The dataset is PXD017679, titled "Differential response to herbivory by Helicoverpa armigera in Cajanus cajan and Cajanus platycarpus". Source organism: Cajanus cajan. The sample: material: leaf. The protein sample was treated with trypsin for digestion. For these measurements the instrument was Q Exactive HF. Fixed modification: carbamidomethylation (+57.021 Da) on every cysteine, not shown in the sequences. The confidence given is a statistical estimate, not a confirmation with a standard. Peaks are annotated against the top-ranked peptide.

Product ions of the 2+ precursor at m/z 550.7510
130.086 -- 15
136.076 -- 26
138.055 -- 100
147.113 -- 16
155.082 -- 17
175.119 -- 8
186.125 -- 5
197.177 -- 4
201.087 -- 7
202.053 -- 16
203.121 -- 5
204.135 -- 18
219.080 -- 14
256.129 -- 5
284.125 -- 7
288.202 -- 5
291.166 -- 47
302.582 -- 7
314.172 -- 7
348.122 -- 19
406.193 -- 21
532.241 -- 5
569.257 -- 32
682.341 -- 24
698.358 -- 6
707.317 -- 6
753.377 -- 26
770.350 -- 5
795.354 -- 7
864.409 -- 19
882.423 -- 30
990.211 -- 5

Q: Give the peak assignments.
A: y3 (291.166) | y5 (569.257) | y8 (882.423) | y7 (753.377) | Y immonium (136.076) | y6 (682.341) | y4 (406.193) | b3 (348.122) | y8-H2O (864.409) | y2 (204.135) | b2-CH4SO (155.082) | y1 (147.113) | y1-NH3 (130.086) | b2 (219.080) | internal EAL (314.172) | internal EA (201.087) | b3-CH4SO (284.125) | y2-H2O (186.125) | b5 (532.241)

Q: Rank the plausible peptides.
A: AM(ox)EALYDSGK
Confidence: 0.99

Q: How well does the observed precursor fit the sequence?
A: The deviation from the calculated m/z of 550.7501 is +1.7 ppm.